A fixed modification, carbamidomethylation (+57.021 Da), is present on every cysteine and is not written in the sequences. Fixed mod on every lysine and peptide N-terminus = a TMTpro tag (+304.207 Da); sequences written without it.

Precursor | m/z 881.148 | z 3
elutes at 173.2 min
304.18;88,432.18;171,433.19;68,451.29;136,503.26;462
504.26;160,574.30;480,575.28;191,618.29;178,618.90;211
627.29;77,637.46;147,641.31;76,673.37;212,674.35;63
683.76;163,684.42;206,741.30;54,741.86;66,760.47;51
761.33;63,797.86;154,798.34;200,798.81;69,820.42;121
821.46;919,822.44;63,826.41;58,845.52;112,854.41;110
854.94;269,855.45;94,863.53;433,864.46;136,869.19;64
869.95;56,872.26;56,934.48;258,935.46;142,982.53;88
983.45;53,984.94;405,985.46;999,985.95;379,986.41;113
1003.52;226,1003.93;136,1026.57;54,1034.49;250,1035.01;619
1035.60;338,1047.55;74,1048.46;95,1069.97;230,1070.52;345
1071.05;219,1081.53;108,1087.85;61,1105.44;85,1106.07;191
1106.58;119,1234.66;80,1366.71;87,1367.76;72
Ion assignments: y2 +ER at 304.18 | y3 +Q at 432.18 | y4 +A at 503.26 | y5 +A at 574.30 | y6 +V at 673.37 | y7 +F at 820.42 | y8 +N at 934.48 | y9 +L at 1047.55 | b4 at 826.41 | b6 +GV at 982.53 | b7 +V at 1081.53 | b10 +TAI at 1366.71 | b10(2+) at 683.76 | b11(2+) +D at 741.30 | b12(2+) +L at 797.86 | b13(2+) +L at 854.94 | b15(2+) +NF at 985.46 | b16(2+) +V at 1035.01 | b17(2+) +A at 1070.52 | b18(2+) +A at 1106.07 | b20(2+) +QE at 1234.66 | y15-H2O(2+) at 821.46 | b13-H2O(2+) at 845.52 | y4 isotope at 504.26 | y5 isotope at 575.28 | y6 isotope at 674.35 | y8 isotope at 935.46 | b6 isotope at 983.45 | b10 isotope at 1367.76
Possible identities:
1) QM[+15.9949]VFGVVTAIDLLNFVAAQER (very high, 99%)
Molecular formula: C113[13C]7H194N28[15N]2O34S
Calculated monoisotopic mass: 2640.4270 Da
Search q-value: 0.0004
Source protein: Cystathionine beta-synthase (CBS, P35520)
Location: 528-548
Observed mass: 2640.422 Da

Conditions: organism=Homo sapiens. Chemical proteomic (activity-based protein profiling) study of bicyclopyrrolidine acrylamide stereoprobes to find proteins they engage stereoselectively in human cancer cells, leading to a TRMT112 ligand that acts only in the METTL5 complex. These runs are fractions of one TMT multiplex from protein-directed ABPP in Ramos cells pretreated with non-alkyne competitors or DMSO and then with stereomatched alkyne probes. Sample conditions: strain: Ramos; material: cells; extract: streptavidin enrichment of probe-labelled proteins (protein-directed ABPP); method: TMT multiplex, MS3, Orbitrap; multiplexed conditions: DMSO or competitors FWG-1A, FWG-1B, FWG-2A, FWG-2B (50 µM, 3 h) followed by alkyne probes FWG-3A, FWG-3B, FWG-4A, FWG-4B (10 µM, 1 h); fraction: 10. Cleavage enzyme: trypsin. Tandem mass spectra were obtained by CID. Fragment masses are of low resolution, good to about 0.5 m/z.